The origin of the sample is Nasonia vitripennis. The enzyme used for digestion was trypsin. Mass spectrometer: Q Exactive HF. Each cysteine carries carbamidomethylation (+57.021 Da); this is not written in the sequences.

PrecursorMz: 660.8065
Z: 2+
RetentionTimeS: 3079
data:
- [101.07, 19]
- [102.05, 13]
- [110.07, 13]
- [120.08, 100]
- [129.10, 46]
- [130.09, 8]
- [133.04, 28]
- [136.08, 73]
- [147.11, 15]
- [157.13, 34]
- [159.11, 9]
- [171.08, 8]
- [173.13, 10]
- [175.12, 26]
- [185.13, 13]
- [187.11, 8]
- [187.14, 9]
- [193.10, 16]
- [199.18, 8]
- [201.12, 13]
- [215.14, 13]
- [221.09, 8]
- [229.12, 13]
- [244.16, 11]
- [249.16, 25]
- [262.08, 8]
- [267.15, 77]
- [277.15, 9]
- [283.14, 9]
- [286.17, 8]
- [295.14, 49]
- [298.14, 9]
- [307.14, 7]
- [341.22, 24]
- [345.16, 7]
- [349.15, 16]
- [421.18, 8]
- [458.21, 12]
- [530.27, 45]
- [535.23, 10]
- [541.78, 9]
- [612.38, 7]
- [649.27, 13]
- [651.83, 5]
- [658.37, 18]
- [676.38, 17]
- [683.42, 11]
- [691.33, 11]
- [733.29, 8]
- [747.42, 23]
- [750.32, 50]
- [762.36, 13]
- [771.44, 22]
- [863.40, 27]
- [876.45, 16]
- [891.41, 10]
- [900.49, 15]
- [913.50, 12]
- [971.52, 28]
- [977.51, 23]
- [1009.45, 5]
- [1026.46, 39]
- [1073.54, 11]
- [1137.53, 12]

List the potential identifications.
FFYITNNNCK (99%)

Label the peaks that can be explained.
120.08 imm F
267.15 a2+
136.08 imm Y
750.32 y6+
295.14 b2+
129.10 y1-H2O+
1026.46 y8+
133.04 imm C(cam)
863.40 y7+
249.16 int YI-CO
147.11 y1+
215.14 int IT
649.27 y5+
458.21 b3+
535.23 y4+
277.15 int YI
187.14 int IT-CO
421.18 y3+
733.29 y6-NH3+
130.09 y1-NH3+
307.14 y2+
Looks chimeric with: AICTEAGLM[+15.9949]ALR, 2+, precursor 661.33. Ions: y1+ 175.12, b2+ 185.13, b3+ 345.16, y6+ 676.38, y7+ 747.42, y8+ 876.45, y9+ 977.51, y10+ 1137.53